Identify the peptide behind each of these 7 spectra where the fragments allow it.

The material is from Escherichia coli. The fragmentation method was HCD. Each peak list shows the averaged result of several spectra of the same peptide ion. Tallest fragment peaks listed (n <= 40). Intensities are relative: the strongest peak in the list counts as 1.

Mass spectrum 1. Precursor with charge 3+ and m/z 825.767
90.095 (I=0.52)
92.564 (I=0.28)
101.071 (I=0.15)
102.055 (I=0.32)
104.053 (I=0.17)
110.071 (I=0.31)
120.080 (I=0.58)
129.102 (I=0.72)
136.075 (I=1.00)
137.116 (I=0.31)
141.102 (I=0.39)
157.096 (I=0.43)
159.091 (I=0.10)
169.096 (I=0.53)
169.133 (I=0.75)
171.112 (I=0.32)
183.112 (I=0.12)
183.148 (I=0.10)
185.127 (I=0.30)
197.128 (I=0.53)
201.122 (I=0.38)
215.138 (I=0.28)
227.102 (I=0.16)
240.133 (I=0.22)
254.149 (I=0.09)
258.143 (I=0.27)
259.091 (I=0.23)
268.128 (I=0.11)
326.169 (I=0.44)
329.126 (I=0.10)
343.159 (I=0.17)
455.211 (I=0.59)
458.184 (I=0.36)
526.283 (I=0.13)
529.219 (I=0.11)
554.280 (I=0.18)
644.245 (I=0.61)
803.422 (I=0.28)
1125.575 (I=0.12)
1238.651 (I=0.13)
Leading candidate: GDLGVEIPVEEVIFAQKMMIEK
Assignment confidence: 60%
Other possibilities: none found
Peak identities: 326.169 is y5^2, 1125.575 is y9, 1238.651 is y10, 343.159 is b4, 129.102 is y1-18, 554.280 is y9-18^2, 268.128 is b3-18, 258.143 is a3, 101.071 is imm. Q, 102.055 is imm. E, 104.053 is imm. M, 120.080 is imm. F

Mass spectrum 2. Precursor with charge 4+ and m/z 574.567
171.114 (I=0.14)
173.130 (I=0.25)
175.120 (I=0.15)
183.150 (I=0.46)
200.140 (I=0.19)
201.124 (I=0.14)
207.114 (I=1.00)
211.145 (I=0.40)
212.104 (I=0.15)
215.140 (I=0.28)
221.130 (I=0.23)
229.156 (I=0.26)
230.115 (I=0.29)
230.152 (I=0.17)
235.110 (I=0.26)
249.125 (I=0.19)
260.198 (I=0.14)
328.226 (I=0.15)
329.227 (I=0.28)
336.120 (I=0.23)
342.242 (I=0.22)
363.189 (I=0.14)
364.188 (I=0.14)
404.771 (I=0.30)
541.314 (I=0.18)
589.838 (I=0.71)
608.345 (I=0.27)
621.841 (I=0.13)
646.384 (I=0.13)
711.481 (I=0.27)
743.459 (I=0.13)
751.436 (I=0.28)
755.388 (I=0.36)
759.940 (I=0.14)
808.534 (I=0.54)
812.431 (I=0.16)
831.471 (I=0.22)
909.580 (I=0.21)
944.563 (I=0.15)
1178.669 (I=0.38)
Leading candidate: GDYLGATVQVIPHITNAIKER
Assignment confidence: 90%
Other possibilities: none found
Calculated mass: 2294.2383 Da
From protein: CTP synthase (pyrG, P0A7E5)
Peak identities: 175.120 is y1, 831.471 is y7, 944.563 is y8, 541.314 is y9^2, 1178.669 is y10, 589.838 is y10^2, 646.384 is y11^2, 759.940 is y13^2, 336.120 is b3, 751.436 is y13-17^2, 212.104 is int(GAT-18), 230.115 is int(GAT)

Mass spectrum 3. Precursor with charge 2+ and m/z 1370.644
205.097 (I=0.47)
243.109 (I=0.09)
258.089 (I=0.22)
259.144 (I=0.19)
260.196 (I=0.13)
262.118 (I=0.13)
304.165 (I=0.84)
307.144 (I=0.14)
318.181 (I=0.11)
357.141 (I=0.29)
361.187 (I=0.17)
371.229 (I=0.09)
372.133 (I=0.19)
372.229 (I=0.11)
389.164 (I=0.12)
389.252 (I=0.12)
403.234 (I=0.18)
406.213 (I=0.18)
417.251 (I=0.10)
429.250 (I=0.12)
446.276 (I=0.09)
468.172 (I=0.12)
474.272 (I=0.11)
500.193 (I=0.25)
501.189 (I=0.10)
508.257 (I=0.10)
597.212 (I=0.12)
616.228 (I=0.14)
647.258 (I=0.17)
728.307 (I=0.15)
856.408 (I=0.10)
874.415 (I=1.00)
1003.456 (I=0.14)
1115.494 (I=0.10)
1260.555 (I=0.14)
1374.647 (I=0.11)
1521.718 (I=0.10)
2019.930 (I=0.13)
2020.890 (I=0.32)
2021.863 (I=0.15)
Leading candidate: GFVVLGFPC[Carbamidomethyl]N[Deamidated]QFLEQEPGSDEEIK
Assignment confidence: 90%
Other possibilities: none found
Calculated mass: 2739.2738 Da
Peak identities: 260.196 is y2, 874.415 is y8, 1003.456 is y9, 1260.555 is y11, 205.097 is b2, 304.165 is b3, 403.234 is b4, 371.229 is y3-18, 856.408 is y8-18, 258.089 is int(PC[Carbamidomethyl]), 318.181 is int(LGF), 357.141 is int(PGSD), 417.251 is int(VLGF)

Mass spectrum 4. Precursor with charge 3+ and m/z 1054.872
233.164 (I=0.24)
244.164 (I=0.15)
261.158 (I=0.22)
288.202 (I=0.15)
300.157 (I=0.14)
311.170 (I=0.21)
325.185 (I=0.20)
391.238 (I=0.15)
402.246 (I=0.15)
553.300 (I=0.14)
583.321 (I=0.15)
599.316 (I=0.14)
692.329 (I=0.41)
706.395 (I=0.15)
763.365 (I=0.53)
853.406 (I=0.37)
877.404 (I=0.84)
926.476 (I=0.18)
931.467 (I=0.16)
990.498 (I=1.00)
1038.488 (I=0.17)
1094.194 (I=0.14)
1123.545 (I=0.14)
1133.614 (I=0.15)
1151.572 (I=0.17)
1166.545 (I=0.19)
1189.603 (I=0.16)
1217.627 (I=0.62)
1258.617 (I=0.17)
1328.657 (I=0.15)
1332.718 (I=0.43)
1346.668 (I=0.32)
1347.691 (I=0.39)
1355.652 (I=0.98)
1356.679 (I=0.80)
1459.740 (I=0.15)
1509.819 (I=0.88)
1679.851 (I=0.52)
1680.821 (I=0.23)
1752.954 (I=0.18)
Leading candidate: FLYDTNVGAGLPVIEN[Deamidated]LQNLLNAGDELMK
Assignment confidence: 50%
Other possibilities: FLYDTNVGAGLPVIENLQN[Deamidated]LLNAGDELMK (confidence 35%)
Positional isomers that this scan does not fully resolve.
From protein: Bifunctional aspartokinase/homoserine dehydrogenase 1 (thrA, P00561)
Peak identities, taking the likeliest candidate: 391.238 is y3, 692.329 is y6, 763.365 is y7, 877.404 is y8, 990.498 is y9, 1217.627 is y11, 261.158 is b2, 853.406 is b7, 1038.488 is b10, 1151.572 is b11, 1347.691 is b13, 1328.657 is y12-17, 233.164 is a2

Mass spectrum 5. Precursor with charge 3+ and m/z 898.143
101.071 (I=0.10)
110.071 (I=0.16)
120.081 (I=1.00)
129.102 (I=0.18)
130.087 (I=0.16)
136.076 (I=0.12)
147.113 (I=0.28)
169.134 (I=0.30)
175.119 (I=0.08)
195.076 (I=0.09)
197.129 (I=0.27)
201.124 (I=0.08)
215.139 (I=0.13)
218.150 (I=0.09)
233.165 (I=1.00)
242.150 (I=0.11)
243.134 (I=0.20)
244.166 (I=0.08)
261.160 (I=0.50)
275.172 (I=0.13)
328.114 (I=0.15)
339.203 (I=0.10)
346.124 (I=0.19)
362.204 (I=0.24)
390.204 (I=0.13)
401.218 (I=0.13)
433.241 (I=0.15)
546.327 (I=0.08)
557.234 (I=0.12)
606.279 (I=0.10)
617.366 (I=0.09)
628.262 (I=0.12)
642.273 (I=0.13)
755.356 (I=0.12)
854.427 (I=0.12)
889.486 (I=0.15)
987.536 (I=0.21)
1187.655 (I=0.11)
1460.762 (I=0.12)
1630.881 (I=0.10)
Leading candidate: FLETDIPVFGIC[Carbamidomethyl]LGHQLLALASGAK plus a sodium ion in place of a proton (+21.982 Da), site not determined
Assignment confidence: 90%
Other possibilities: none found
From protein: Carbamoyl phosphate synthase small chain (carA, P0A6F1)
Peak identities: 1187.655 is y12, 1460.762 is y14, 1630.881 is y16, 889.486 is y17^2, 987.536 is y19^2, 261.160 is b2, 390.204 is b3, 606.279 is b5, 233.165 is a2, 362.204 is a3, 169.134 is int(PV-28), 197.129 is int(PV), 215.139 is int(LE-28), 242.150 is int(QL), 243.134 is int(LE), 328.114 is int(ETD-18), 346.124 is int(ETD), 401.218 is int(PVFG), 101.071 is imm. Q, 110.071 is imm. H, 120.081 is imm. F

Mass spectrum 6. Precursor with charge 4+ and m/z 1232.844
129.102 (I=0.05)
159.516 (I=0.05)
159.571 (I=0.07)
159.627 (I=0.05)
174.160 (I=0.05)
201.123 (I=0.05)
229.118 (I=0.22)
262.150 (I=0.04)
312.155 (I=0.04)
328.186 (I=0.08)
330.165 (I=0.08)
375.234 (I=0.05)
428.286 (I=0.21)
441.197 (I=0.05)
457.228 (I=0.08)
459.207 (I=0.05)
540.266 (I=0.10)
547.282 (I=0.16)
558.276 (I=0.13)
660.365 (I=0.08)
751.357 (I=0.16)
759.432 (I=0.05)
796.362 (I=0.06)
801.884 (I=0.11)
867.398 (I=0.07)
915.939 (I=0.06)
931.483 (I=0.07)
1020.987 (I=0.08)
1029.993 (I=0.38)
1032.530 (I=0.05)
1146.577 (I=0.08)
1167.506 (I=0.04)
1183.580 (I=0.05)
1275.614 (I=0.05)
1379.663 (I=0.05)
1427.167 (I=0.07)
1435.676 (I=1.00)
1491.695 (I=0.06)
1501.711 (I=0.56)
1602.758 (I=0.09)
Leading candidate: GANFDKYAGQDIVSNASC[Carbamidomethyl]TTNC[Carbamidomethyl]LAPLAKVINDN[Deamidated]FGIIEGLM[Oxidation]TTVHA
Assignment confidence: 15%
Other possibilities: GANFDKYAGQDIVSNASC[Carbamidomethyl]TTNC[Carbamidomethyl]LAPLAKVIN[Deamidated]DNFGIIEGLM[Oxidation]TTVHA (confidence 15%); GANFDKYAGQDIVSNASC[Carbamidomethyl]TTN[Deamidated]C[Carbamidomethyl]LAPLAKVINDNFGIIEGLM[Oxidation]TTVHA (confidence 15%); GANFDKYAGQDIVSN[Deamidated]ASC[Carbamidomethyl]TTNC[Carbamidomethyl]LAPLAKVINDNFGIIEGLM[Oxidation]TTVHA (confidence 15%)
Positional isomers that this scan does not fully resolve.
Peak identities, taking the likeliest candidate: 796.362 is b7, 867.398 is b8, 1167.506 is b11, 1379.663 is b13, 328.186 is int(DIV), 459.207 is int(NC[Carbamidomethyl]LA)

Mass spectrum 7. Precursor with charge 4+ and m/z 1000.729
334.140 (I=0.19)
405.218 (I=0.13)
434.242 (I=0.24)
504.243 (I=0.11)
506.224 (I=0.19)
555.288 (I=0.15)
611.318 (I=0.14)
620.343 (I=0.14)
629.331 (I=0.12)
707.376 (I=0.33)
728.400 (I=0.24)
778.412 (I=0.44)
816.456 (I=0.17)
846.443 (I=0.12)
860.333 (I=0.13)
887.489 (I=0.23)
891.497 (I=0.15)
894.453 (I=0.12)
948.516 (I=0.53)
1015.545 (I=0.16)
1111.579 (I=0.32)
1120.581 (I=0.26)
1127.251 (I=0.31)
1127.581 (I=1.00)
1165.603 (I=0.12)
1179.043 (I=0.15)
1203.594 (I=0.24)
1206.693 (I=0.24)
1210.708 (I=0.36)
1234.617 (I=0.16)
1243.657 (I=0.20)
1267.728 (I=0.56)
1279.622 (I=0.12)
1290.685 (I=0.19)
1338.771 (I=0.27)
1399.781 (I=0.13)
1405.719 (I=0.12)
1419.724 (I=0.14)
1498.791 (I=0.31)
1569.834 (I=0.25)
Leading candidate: EVFGPVVSVTPFDNEEQVVN[Deamidated]WANDSQYGLASSVWTK
Assignment confidence: 30%
Other possibilities: EVFGPVVSVTPFDN[Deamidated]EEQVVNWANDSQYGLASSVWTK (confidence 30%); EVFGPVVSVTPFDNEEQVVNWAN[Deamidated]DSQYGLASSVWTK (confidence 30%)
Positional isomers that this scan does not fully resolve.
From protein: Gamma-aminobutyraldehyde dehydrogenase (patD, P77674)
Peak identities, taking the likeliest candidate: 434.242 is y3, 620.343 is y5, 707.376 is y6, 778.412 is y7, 891.497 is y8, 948.516 is y9, 1111.579 is y10, 629.331 is b6, 728.400 is b7, 1015.545 is b10, 611.318 is b6-18, 405.218 is int(YGLA)